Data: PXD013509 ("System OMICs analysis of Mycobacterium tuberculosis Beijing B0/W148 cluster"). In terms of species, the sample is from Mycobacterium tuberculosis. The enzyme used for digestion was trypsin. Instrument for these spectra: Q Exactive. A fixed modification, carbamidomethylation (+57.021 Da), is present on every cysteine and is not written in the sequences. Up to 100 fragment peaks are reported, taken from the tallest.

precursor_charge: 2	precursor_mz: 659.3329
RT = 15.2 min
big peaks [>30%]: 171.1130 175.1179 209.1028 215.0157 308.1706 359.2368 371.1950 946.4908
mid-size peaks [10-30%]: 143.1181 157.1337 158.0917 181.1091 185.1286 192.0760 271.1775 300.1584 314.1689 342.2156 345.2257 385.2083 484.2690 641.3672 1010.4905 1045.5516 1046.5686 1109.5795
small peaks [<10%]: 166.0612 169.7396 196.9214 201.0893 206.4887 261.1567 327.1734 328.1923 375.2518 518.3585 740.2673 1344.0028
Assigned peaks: 175.1179 y1 +R, 1010.4905 y10, 209.1028 b2 +AH, 308.1706 b3 +V, 158.0917 y1-17, 946.4908 y10-64, 181.1091 a2
Top hit: AHVGTM[+15.9949]SATLASR, probable
PTMs: oxidation on M6; Chemical formula: C53H92N18O19S; Bond coverage: 3 of 12; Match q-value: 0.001; Protein's organism: Mycobacterium tuberculosis; Measured neutral mass: 1316.651 Da